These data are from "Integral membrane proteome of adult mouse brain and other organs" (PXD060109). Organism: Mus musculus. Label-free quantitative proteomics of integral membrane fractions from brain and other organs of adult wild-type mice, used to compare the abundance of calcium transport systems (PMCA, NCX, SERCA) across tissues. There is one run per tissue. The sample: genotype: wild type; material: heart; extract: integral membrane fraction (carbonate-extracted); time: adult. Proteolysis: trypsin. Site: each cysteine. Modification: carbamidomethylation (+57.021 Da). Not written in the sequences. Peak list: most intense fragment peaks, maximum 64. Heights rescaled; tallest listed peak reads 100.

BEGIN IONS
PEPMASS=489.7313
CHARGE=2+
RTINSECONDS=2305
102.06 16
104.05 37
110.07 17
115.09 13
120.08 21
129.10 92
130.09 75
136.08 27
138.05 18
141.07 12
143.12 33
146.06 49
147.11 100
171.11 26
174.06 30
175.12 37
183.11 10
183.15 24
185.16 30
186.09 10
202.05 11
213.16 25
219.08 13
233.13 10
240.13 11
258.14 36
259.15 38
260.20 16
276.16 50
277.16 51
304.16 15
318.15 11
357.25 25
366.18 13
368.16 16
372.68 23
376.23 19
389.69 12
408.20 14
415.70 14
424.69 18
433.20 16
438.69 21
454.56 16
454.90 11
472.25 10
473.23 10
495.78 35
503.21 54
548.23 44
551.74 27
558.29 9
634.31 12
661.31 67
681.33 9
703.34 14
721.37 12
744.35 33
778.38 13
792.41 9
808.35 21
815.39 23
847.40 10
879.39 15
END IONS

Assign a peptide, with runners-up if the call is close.
1. VAM(+15.99)IDET(+27.99)R, 0.90

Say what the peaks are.
* 102.06 = Imm-E
* 104.05 = Imm-M
* 143.12 = a2
* 171.11 = b2
* 175.12 = y1
* 304.16 = y2
* 318.15 = b3
* 433.20 = y3
* 548.23 = y4
* 661.31 = y5
* 744.35 = y6-CH4SO
* 808.35 = y6
* 815.39 = y7-CH4SO
* 879.39 = y7

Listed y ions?
y1, y2, y3, y4, y5, y6 and y7.

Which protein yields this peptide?
MICOS complex subunit Mic60 (Immt, Q8CAQ8), residues 644 to 651.

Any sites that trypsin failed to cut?
Missed cleavages: none.

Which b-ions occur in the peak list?
b2 and b3.